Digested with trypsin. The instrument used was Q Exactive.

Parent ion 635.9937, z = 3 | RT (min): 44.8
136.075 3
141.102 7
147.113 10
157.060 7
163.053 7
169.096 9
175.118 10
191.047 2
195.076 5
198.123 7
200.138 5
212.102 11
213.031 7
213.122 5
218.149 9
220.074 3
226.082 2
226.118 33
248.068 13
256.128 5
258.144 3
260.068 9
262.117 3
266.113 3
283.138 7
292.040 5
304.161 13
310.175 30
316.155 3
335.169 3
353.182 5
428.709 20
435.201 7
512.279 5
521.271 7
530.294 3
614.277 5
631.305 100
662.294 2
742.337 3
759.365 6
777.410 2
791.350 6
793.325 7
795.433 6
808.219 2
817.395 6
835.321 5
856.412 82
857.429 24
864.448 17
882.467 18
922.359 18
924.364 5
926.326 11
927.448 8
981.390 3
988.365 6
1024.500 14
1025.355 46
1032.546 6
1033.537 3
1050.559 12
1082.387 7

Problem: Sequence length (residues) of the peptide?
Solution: The peptide has 18 residues.

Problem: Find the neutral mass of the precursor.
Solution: 1904.959 Da, which is the difference m/z − 1.00728 multiplied by 3.

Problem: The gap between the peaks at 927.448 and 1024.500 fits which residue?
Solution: Taking the difference yields 97.052, in agreement with proline (P), residue mass 97.053.

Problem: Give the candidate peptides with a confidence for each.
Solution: AKTQTPPASPAPQPTEER
Estimated probability: 0.99

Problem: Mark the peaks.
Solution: 175.118 [y(1)], 304.161 [y(2)], 631.305 [y(5)], 316.155 [y(5)²⁺], 759.365 [y(6)], 856.412 [y(7)], 428.709 [y(7)²⁺], 927.448 [y(8)], 1024.500 [y(9)], 200.138 [b(2)], 530.294 [b(5)], 795.433 [b(8)], 882.467 [b(9)], 1050.559 [b(11)], 614.277 [y(5)-NH3], 742.337 [y(6)-NH3], 512.279 [b(5)-H2O], 864.448 [b(9)-H2O], 1032.546 [b(11)-H2O], 1033.537 [b(11)-NH3], 857.429 [b(17)-H2O²⁺], 141.102 [int PA-CO], 169.096 [int PA], 198.123 [int PQ-CO], 226.118 [int PQ], 256.128 [int PAS], 353.182 [int PPAS], 521.271 [int PPASPA]

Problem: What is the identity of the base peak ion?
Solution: m/z: 631.305 | Ion: y(5) | Description: the last 5 residues (PTEER), charge 1+